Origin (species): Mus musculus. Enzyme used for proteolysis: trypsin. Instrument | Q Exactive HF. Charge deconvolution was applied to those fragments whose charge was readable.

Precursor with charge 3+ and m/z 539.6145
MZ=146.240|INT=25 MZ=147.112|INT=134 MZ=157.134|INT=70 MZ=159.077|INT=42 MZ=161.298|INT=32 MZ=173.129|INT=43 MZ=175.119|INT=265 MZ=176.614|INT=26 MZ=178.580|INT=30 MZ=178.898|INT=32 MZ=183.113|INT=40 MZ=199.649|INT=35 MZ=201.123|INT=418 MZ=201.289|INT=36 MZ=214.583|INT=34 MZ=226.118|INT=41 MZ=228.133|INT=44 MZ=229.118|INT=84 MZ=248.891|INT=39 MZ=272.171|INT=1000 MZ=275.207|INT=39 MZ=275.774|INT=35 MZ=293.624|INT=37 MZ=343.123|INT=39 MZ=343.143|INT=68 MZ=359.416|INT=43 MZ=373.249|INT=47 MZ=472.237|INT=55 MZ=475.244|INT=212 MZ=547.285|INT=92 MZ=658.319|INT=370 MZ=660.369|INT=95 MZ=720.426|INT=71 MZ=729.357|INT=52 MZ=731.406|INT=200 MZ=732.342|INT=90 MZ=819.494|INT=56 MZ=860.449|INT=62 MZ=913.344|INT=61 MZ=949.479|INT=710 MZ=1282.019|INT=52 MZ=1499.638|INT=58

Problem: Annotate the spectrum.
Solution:
147.112	y1
201.123	a2
229.118	b2
472.237	b4
547.285	y5
658.319	b5
660.369	y6
731.406	y7
860.449	y8

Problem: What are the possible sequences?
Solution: DLKDWVEALNQASK (prob. 99%)

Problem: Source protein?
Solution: Pleckstrin homology domain-containing family A member 2 (Plekha2, Q9ERS5), residues 100 to 113.

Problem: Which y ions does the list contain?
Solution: y1, y5, y6, y7 and y8.